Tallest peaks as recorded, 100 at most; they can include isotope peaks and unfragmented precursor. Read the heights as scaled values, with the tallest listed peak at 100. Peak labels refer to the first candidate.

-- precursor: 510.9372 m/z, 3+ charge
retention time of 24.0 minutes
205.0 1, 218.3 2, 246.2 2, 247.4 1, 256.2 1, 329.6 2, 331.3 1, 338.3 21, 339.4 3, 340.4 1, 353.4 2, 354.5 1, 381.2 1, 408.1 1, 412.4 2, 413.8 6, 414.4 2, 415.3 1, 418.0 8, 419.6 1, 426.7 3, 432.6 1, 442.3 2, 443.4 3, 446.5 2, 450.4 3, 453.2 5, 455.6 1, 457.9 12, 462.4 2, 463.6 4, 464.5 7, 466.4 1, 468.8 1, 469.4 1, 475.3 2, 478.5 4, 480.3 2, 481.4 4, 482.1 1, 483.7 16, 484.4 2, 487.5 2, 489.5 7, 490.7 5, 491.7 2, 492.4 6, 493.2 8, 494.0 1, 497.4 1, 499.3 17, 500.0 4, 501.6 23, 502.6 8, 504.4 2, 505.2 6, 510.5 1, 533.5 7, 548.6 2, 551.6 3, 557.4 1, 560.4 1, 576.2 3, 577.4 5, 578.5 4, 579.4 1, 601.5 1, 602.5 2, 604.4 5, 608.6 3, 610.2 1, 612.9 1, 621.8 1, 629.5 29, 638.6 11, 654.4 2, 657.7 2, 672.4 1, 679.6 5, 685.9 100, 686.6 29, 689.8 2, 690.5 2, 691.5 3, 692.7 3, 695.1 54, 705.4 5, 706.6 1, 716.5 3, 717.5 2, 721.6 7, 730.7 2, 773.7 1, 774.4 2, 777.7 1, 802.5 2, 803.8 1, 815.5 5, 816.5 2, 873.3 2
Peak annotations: y5 at 533.5 | y6 +A at 604.4 | y7 +T at 705.4 | y12(2+) at 638.6 | y13(2+) +I at 695.1 | y14(2+) +A at 730.7 | b6 at 608.6 | b7 +A at 679.6 | b9(2+) +M[Oxidation]T at 464.5 | b10(2+) +A at 500.0 | y12-18(2+) at 629.5 | y13-18(2+) at 685.9 | y13-18(3+) at 457.9 | b5-17 at 492.4 | y7+i at 706.6
Match: AAIRPVAM[Oxidation]TADEAAK
Match confidence: 99%
Formula: C64H111N19O22S; Monoisotopic mass: 1529.7872 Da; Matched intensity: 46%; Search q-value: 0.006; Source protein: Pyruvate:ferredoxin oxidoreductase (SAMN02745229_01393, A0A1M5XY24); Location: 709-723; Taxon: Butyrivibrio fibrisolvens; Observed mass: 1529.790 Da; Specificity: one end was not made by the enzyme; Order taken from the database: R4-V6, D11-K15

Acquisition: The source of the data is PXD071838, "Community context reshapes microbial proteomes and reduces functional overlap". The sample was digested using trypsin. Acquired with CID fragmentation. Low-resolution MS/MS; allow 0.5 m/z on fragment masses.